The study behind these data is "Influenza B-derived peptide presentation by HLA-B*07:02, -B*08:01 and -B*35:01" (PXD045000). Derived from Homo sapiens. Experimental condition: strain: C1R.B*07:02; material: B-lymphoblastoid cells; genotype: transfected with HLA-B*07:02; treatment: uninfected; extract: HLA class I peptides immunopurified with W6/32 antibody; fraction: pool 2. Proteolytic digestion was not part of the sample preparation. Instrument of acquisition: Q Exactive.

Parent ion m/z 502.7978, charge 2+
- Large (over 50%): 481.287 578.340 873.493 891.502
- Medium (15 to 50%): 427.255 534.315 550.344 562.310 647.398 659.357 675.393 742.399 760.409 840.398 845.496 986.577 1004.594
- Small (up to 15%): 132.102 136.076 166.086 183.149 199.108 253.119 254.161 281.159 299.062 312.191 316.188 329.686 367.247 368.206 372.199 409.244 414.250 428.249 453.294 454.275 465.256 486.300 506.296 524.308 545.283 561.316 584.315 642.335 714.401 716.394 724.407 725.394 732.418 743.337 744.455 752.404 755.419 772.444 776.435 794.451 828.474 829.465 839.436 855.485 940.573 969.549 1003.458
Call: IPRNPPPTL
Match probability: 99%
Theoretical neutral mass: 1003.5815 Da
Error: -0.4 ppm
Bond coverage: 8 of 8
Protein: Myosin-IIIb (MYO3B, Q8WXR4)
Order taken from the database: none
Peak identities: 132.102 is y1+, 183.149 is a2+, 199.108 is internal PT, 254.161 is internal PR, 281.159 is b5-NH3++, 312.191 is y3-H2O+, 329.686 is b6-NH3++, 367.247 is b3+, 368.206 is internal PRN, 409.244 is y4-H2O+, 427.255 is y4+, 428.249 is b8-H2O++, 453.294 is a4+, 465.256 is internal PRNP, 481.287 is b4+, 506.296 is y5-H2O+, 524.308 is y5+, 550.344 is a5+, 561.316 is b5-NH3+, 562.310 is internal PRNPP, 578.340 is b5+, 647.398 is a6+, 659.357 is internal PRNPPP, 675.393 is b6+, 744.455 is a7+, 755.419 is b7-NH3+, 772.444 is b7+, 776.435 is y7-H2O+, 794.451 is y7+, 845.496 is a8+, 855.485 is b8-H2O+, 873.493 is b8+, 891.502 is y8+, 1004.594 is p+